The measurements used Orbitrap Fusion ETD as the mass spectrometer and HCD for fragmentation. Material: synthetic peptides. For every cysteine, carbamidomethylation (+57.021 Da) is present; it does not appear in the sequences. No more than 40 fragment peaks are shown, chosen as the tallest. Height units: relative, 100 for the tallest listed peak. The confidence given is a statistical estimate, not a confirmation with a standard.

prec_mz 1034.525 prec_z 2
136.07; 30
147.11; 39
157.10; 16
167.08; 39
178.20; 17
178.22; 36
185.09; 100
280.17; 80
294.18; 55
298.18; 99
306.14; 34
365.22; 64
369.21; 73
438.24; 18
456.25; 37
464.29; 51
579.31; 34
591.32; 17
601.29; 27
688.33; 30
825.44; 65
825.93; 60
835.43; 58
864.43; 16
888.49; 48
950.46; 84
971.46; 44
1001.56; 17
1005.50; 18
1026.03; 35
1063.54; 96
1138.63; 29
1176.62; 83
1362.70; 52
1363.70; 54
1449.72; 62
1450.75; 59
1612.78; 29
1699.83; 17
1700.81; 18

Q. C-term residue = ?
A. Residue: lysine (K).

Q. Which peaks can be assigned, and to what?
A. b2 (185.09) | b3 (298.18) | y9 (1063.54) | y8 (950.46) | y10 (1176.62) | b3-H2O (280.17) | b4 (369.21) | y3 (365.22) | y12 (1449.72) | y7 (835.43) | y2 (294.18) | y11 13C (1363.70) | y11 (1362.70) | y4 (464.29) | y1 (147.11) | b2-H2O (167.08) | b5 (456.25) | y5 (579.31) | b7-H2O (688.33) | Y immonium (136.07) | y13 (1612.78) | b6-H2O (601.29) | b5-H2O (438.24) | b9 (1005.50) | y14 13C (1700.81) | y14 (1699.83) | a2 (157.10)

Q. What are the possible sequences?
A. PSIASYSWLLDQQDVAFK (0.99)

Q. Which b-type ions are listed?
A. b2, b3, b4, b5 and b9.